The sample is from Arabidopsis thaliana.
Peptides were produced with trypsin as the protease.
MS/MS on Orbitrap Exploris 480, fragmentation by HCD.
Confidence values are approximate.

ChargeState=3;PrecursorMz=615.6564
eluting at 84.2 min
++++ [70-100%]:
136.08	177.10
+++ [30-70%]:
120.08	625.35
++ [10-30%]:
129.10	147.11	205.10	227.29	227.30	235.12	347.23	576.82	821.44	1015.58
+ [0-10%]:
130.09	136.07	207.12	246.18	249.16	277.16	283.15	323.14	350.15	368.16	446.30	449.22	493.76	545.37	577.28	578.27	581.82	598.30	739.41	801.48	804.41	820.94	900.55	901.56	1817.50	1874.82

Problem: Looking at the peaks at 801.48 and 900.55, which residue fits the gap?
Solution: A residue mass of 99.07, that of valine (V), matches the observed gap of 99.07.

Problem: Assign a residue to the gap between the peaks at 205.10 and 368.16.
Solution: The two peaks differ by 163.06; this matches tyrosine (Y), residue mass 163.06.

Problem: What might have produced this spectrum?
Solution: GFYLDPHDVQQVVTVK, confident, 99%

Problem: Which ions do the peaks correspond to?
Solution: 120.08 -> imm. F, 129.10 -> y(1)-H2O, 130.09 -> y(1)-NH3, 136.08 -> imm. Y, 147.11 -> y(1), 177.10 -> a(2), 205.10 -> b(2), 207.12 -> int(PH-CO), 235.12 -> int(PH), 246.18 -> y(2), 249.16 -> int(YL-CO), 277.16 -> int(YL), 347.23 -> y(3), 350.15 -> b(3)-H2O, 368.16 -> b(3), 446.30 -> y(4), 449.22 -> int(PHDV), 545.37 -> y(5), 576.82 -> y(10)²⁺, 577.28 -> int(PHDVQ), 578.27 -> b(5)-H2O, 625.35 -> y(11)²⁺, 739.41 -> y(13)²⁺, 801.48 -> y(7), 820.94 -> y(14)²⁺, 821.44 -> y(14)²⁺ iso1, 900.55 -> y(8), 1015.58 -> y(9)

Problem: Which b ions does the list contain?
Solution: b2 and b3.

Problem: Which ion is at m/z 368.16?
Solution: For m/z 368.16, the assignment is b(3): the first 3 residues (GFY), charge 1+.

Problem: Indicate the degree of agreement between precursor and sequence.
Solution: The computed m/z is 615.6562; the error is therefore +0.3 ppm.